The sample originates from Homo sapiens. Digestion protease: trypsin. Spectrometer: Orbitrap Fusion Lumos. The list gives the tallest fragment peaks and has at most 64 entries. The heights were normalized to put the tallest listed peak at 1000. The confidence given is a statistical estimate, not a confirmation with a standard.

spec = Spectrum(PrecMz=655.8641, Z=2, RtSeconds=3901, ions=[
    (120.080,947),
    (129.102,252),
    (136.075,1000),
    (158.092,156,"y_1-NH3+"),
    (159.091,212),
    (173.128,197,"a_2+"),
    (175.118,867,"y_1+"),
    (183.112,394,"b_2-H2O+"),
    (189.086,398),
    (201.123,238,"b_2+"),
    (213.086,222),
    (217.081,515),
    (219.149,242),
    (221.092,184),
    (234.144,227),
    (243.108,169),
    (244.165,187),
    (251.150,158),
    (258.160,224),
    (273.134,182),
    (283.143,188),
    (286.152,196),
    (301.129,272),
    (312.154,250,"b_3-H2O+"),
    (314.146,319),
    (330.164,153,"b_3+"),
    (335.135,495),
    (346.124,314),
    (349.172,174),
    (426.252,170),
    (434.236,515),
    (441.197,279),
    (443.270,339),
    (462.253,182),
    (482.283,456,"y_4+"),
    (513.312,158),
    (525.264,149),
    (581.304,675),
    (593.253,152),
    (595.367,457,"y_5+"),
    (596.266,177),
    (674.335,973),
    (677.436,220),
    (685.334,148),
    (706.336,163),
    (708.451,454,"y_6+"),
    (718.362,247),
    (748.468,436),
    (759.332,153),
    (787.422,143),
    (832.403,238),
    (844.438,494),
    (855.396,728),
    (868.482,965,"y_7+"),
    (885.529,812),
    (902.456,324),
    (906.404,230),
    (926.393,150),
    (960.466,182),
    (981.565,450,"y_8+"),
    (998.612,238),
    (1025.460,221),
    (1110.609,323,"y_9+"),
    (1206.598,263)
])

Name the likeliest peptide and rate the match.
{"VTELC[+57.0215]LLAVHR": "99%"}

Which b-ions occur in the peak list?
b2 and b3.

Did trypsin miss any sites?
Missed cleavages: none.

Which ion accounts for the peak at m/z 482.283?
The peak at m/z 482.283 is the ion y_4+, which here means the last 4 residues (AVHR), charge 1+.

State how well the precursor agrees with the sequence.
m/z calculated: 655.8661. Resulting error: -3.0 ppm.